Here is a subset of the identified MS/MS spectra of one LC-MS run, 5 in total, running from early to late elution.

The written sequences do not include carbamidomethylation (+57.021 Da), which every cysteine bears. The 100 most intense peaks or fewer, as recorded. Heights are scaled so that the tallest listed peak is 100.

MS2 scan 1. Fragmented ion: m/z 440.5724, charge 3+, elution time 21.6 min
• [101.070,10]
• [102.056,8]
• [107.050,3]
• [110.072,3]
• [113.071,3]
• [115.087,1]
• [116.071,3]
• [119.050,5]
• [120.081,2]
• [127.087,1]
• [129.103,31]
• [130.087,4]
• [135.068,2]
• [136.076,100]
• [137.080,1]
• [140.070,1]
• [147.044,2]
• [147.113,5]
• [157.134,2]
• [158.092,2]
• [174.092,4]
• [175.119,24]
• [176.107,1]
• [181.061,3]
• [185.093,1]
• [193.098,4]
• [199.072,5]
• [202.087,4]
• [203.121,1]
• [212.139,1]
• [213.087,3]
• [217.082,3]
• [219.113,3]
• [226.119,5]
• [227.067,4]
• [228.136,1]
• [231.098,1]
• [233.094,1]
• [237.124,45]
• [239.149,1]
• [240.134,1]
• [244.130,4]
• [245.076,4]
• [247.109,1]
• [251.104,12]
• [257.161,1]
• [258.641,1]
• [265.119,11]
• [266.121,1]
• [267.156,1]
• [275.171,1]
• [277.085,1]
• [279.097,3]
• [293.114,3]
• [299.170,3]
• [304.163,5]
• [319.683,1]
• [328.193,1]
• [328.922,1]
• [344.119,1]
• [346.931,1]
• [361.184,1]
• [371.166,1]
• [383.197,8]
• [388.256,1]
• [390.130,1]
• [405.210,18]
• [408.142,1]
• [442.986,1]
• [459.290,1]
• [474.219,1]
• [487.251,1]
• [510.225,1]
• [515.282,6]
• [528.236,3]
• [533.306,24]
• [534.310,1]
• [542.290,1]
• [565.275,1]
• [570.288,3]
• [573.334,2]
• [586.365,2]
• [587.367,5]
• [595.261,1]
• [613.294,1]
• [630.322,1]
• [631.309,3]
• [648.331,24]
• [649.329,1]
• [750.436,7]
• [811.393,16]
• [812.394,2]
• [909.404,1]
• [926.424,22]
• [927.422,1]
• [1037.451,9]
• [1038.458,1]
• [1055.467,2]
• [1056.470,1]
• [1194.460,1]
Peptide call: KTQEM[Oxidation]INALQK, good, 90%
Modified residues: oxidation on M5 | Calculated monoisotopic mass: 1318.6915 Da | Matched intensity: 14% | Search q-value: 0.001 | Source protein: Sec translocon accessory complex subunit YajC (yajC, A0A0B7GY68) | Order not shown by the fragments: K1-E4, M5-I6
Annotation: {"101.070": "Q immonium", "102.056": "E immonium", "129.103": "y1-H2O", "130.087": "y1-NH3", "147.113": "y1", "212.139": "b2-H2O", "244.130": "b4++", "257.161": "y2-H2O", "275.171": "y2", "388.256": "y3", "459.290": "y4", "487.251": "b4", "570.288": "b5-CH4SO", "573.334": "y5"}
Likely interfering peptide: TYEDYDKTER [z=3] - y1 175.119, b2 265.119, y2 304.163, y3 405.210, y4 533.306, y5 648.331, y6 811.393, y7 926.424, y8 1055.467

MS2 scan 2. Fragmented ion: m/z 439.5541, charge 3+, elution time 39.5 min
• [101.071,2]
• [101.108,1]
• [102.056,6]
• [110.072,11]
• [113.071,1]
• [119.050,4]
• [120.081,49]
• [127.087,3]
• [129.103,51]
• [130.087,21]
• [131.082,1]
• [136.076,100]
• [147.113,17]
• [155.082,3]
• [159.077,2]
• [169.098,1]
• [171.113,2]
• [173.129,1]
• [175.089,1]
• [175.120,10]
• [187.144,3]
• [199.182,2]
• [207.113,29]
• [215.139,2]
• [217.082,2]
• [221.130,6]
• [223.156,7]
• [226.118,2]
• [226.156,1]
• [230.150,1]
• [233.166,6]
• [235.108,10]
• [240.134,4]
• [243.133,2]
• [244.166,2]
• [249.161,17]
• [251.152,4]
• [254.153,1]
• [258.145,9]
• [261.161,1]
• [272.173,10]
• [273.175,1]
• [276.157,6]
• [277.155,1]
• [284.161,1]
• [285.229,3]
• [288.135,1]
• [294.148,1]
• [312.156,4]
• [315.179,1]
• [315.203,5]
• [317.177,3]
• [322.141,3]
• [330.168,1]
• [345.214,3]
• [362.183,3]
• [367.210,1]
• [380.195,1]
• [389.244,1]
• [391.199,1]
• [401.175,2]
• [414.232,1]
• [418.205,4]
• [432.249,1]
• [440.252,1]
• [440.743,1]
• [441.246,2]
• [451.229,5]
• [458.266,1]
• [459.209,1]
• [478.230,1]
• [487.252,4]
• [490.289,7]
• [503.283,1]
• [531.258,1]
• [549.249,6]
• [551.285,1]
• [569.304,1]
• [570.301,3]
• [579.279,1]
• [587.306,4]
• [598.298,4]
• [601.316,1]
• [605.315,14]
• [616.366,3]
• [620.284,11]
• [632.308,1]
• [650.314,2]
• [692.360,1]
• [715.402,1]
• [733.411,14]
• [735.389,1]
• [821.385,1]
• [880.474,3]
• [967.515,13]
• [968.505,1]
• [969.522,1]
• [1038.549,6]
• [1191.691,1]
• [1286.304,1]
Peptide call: HIEAFVAMQDR, firm, 99%
Modified residues: none | Calculated monoisotopic mass: 1315.6343 Da | Matched intensity: 22% | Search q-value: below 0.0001 | Source protein: Gfo/Idh/MocA family oxidoreductase (FUT82_08630, A0A0B7GSE8) | Order not shown by the fragments: H1-I2, Q9-D10
Annotation: {"101.071": "Q immonium", "102.056": "E immonium", "110.072": "H immonium", "120.081": "F immonium", "175.120": "y1", "223.156": "a2", "226.118": "b4++", "251.152": "b2", "362.183": "b3-H2O", "380.195": "b3", "401.175": "y3-NH3", "418.205": "y3", "451.229": "b4", "549.249": "y4", "598.298": "b5", "620.284": "y5"}
Likely interfering peptide: LYASFKDTLEK [z=3] - y1 147.113, y2 276.157, b2 277.155, y3 389.244, y4 490.289, y5 605.315, y6 733.411, y8 967.515, y9 1038.549

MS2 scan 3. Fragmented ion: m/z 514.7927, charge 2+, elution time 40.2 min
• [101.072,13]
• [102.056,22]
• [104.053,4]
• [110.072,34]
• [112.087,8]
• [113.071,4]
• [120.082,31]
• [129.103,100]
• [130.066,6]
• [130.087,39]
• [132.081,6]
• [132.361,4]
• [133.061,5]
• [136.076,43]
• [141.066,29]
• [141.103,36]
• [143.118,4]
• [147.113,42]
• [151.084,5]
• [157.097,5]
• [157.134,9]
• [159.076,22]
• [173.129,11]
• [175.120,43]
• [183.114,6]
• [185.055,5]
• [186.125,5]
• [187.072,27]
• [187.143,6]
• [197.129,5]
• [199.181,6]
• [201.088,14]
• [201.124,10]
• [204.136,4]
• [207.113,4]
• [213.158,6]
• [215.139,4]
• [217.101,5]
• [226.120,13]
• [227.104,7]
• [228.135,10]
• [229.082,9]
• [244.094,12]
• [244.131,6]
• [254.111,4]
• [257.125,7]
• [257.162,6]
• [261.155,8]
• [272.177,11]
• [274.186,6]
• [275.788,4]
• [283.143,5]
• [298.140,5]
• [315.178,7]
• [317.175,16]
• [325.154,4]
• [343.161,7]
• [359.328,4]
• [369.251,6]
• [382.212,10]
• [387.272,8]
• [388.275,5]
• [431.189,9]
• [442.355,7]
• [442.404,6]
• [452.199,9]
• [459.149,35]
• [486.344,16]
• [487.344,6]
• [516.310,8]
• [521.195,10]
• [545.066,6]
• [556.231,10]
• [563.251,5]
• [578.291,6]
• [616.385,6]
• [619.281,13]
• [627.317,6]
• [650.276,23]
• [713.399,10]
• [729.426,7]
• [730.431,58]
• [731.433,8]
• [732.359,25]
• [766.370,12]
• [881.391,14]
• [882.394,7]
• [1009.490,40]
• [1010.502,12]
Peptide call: GEINEVLVR, good, 90%
Modified residues: none | Calculated monoisotopic mass: 1027.5662 Da | Matched intensity: 14% | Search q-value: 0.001 | Order not shown by the fragments: G1-E2, N4-E5
Annotation: {"102.056": "E immonium", "112.087": "R-NH3 immonium", "159.076": "a2", "175.120": "y1", "187.072": "b2", "257.162": "y2-NH3", "274.186": "y2", "387.272": "y3", "486.344": "y4", "487.344": "y4 13C", "729.426": "y6"}

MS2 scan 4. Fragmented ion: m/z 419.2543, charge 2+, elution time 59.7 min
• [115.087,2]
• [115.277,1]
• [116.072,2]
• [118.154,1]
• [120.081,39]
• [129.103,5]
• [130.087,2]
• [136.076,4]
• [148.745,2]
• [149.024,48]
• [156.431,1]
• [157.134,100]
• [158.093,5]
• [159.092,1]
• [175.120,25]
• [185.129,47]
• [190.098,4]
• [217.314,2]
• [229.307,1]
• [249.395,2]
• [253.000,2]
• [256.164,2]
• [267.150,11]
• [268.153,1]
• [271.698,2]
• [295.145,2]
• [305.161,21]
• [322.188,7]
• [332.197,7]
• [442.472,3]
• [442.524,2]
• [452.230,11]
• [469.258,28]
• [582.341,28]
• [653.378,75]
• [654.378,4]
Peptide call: ALALFFR, firm, 99%
Modified residues: none | Calculated monoisotopic mass: 836.4909 Da | Matched intensity: 83% | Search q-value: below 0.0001 | Source protein: Uncharacterized protein (FUT82_13280, A0A0B7GUG6) | Order not shown by the fragments: A1-L2
Annotation: {"120.081": "F immonium", "157.134": "a2", "158.093": "y1-NH3", "175.120": "y1", "185.129": "b2", "256.164": "b3", "267.150": "internal-FF-CO", "268.153": "internal-FF-CO 13C", "295.145": "internal-FF", "305.161": "y2-NH3", "322.188": "y2", "332.197": "internal-ALF", "452.230": "y3-NH3", "469.258": "y3", "582.341": "y4", "653.378": "y5", "654.378": "y5 13C"}

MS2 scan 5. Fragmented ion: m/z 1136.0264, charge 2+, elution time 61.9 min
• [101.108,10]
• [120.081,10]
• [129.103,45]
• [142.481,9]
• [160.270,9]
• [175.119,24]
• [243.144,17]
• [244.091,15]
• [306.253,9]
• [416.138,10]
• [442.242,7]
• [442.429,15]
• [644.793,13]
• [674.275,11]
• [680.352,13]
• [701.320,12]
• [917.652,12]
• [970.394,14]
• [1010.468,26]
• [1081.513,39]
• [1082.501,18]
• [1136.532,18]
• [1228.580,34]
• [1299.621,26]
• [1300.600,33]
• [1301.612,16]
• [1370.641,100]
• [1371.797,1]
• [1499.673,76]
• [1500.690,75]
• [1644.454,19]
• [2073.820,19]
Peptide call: KNEGDEVEAAFANSEMNFIR, good, 90%
Modified residues: none | Calculated monoisotopic mass: 2270.0274 Da | Matched intensity: 53% | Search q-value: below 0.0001 | Source protein: GMP synthase [glutamine-hydrolyzing] (guaA, A0AAE6M8Q4) | Order not shown by the fragments: K1-N2, E3-V7, N13-E15, M16-I19
Annotation: {"101.108": "a1", "120.081": "F immonium", "175.119": "y1", "243.144": "b2", "244.091": "internal-NE", "416.138": "internal-NEGD", "680.352": "y5", "1010.468": "y8", "1081.513": "y9", "1228.580": "y10", "1299.621": "y11", "1370.641": "y12", "1499.673": "y13"}

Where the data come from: The protein sample was treated with trypsin for digestion. What were the spectra measured on? Q Exactive.